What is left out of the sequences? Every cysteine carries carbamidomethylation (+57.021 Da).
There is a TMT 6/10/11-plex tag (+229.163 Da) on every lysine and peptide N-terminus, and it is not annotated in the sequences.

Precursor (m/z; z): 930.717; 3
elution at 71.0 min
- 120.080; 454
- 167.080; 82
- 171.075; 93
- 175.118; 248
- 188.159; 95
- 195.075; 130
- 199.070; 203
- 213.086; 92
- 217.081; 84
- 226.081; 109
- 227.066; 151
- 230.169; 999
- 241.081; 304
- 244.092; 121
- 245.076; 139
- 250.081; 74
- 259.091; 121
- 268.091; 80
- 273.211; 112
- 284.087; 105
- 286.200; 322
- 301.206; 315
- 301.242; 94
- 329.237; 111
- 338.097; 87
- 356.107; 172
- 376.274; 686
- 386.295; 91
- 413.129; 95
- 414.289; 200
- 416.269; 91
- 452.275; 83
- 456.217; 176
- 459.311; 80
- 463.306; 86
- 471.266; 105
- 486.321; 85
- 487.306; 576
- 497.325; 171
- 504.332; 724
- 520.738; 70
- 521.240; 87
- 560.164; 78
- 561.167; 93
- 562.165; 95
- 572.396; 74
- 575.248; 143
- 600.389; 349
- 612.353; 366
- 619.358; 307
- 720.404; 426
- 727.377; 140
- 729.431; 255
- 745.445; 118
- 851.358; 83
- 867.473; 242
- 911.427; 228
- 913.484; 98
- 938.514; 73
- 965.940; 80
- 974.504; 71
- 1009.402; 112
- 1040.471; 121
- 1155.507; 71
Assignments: y1 = 376.274, y2 = 504.332, y3 = 619.358, y4 = 720.404, y5 = 867.473, y6 = 938.514, b1 = 301.206, b2 = 414.289, y2-H2O = 486.321, y2-NH3 = 487.306, b3-H3PO4 = 497.325, b4-H3PO4 = 612.353, b5-H3PO4 = 727.377, b7-H3PO4 = 1009.402, a1 = 273.211, a2 = 386.295, int(TD-H2O) = 199.070, int(TD) = 217.081, int(EN-H2O) = 226.081, int(DE-H2O) = 227.066, int(EE-H2O) = 241.081, int(EN) = 244.092, int(DE) = 245.076, int(EE) = 259.091, imm. F = 120.080, tag ion = 230.169
Top hit: ALT(ph)DDS(ph)DENEEEDAFTDQK 0.99
Formula: C103[13C]8H172N24[15N]2O53P2
Cleavages seen: 8 of 18
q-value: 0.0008
Protein: InaD-like protein (PATJ, Q8NI35)
Residues: 1207-1225
Taxon: Homo sapiens
Precursor neutral mass: 2789.129 Da

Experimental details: The specimen is from Homo sapiens. Proteolytic enzyme: trypsin. Recorded on Q Exactive.